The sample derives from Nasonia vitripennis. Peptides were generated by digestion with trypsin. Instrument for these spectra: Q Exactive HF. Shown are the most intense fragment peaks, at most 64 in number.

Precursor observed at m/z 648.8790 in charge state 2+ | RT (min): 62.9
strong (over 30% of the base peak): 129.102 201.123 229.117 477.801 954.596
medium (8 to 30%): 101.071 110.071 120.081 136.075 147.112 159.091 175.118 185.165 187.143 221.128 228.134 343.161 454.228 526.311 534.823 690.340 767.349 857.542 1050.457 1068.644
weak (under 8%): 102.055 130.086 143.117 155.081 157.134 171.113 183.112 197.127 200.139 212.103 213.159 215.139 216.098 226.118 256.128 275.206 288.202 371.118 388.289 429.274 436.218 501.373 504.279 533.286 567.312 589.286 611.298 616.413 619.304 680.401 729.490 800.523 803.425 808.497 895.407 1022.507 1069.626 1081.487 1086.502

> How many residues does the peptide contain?
A total of 12 residues.

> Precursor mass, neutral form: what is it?
1295.743 Da [(m/z − 1.00728) × 2].

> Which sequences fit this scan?
DINPGALDILKK, probability 99%

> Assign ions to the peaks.
y1+: 147.112
y2+: 275.206
y3+: 388.289
y4+: 501.373
y6+: 729.490
y7+: 800.523
y8+: 857.542
y8++: 429.274
y9+: 954.596
y9++: 477.801
y10+: 1068.644
y10++: 534.823
b2+: 229.117
b3+: 343.161
y1-H2O+: 129.102
y1-NH3+: 130.086
y10-NH3++: 526.311
b11-NH3++: 567.312
a2+: 201.123
int(PG): 155.081
int(IN-CO): 200.139
int(NP): 212.103
int(PGA): 226.118
int(IN): 228.134
int(PGALD): 454.228
Probable co-eluting peptide: LGAQKADLESQLADITDR, charge 3, m/z 648.67; its peaks: b2+ 171.113, y1+ 175.118, y4+ 504.279, y5+ 619.304, y6+ 690.340, y7+ 803.425